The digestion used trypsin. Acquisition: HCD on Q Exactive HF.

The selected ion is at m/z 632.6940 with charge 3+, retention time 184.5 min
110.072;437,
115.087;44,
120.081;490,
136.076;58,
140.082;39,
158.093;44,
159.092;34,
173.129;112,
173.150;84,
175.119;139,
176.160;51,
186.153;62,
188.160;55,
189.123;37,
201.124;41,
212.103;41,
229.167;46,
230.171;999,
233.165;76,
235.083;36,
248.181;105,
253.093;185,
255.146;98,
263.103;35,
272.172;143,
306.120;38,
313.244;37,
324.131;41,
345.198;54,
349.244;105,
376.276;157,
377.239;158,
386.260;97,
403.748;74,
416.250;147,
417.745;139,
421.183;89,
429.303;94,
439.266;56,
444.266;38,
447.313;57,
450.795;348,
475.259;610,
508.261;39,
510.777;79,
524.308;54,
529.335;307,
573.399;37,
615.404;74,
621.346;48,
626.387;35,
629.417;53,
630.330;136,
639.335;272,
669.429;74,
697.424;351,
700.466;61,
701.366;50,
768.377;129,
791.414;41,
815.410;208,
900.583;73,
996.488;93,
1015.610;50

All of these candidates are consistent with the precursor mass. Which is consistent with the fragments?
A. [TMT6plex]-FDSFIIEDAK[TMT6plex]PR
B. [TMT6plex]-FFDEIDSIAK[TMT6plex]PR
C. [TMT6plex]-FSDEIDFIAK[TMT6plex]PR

B. Matching b and y ions: 5 for A, 11 for B and 5 for C.

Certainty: near certain
Fragment ions: 175.119 -> y1 | 272.172 -> y2 | 700.466 -> y4 | 900.583 -> y6 | 450.795 -> y6++ | 1015.610 -> y7 | 377.239 -> b1 | 524.308 -> b2 | 639.335 -> b3 | 768.377 -> b4 | 996.488 -> b6 | 158.093 -> y1-NH3 | 255.146 -> y2-NH3 | 349.244 -> a1 | 629.417 -> internal-SIAK[TMT6plex] | 120.081 -> Imm-F | 230.171 -> whole tag